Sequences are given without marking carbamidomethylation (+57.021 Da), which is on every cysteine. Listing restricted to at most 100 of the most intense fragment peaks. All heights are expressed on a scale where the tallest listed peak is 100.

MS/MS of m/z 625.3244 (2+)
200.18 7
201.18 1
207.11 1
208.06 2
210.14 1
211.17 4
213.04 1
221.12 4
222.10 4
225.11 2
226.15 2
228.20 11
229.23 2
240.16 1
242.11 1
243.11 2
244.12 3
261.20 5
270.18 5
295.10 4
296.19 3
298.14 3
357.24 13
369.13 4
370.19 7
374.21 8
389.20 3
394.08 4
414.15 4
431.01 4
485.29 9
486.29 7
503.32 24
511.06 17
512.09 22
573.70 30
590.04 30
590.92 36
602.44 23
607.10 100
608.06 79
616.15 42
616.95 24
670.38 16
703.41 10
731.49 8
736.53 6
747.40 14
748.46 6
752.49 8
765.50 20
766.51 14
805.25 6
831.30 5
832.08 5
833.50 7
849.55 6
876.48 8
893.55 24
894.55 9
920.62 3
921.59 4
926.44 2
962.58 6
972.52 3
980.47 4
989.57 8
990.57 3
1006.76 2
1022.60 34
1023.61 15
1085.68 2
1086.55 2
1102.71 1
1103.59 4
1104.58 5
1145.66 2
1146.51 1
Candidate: NLEQYVELNK (99%)
Molecular formula: C55H88N14O19
Calculated monoisotopic mass: 1248.6350 Da
Precursor mass error: -0.6 ppm
Matched intensity: 38%
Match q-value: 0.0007
Organism: Saccharomyces cerevisiae
Annotated peaks: 200.18 -> a2; 211.17 -> b2-NH3; 228.20 -> b2; 244.12 -> y2-NH3; 261.20 -> y2; 357.24 -> b3; 374.21 -> y3; 485.29 -> b4; 503.32 -> y4; 512.09 -> y8++; 602.44 -> y5; 616.15 -> p-H2O++; 747.40 -> b6; 765.50 -> y6; 876.48 -> b7; 893.55 -> y7; 894.55 -> y7 isotope; 972.52 -> b8-NH3; 989.57 -> b8; 990.57 -> b8 isotope; 1022.60 -> y8; 1023.61 -> y8 isotope; 1086.55 -> b9-NH3; 1103.59 -> b9

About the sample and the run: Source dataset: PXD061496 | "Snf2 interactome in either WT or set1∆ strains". Sample source (organism): Saccharomyces cerevisiae. Peptides were generated by digestion with trypsin. Spectra were acquired on Orbitrap Fusion. Fragments were measured at unit resolution, so match them within 0.5 m/z.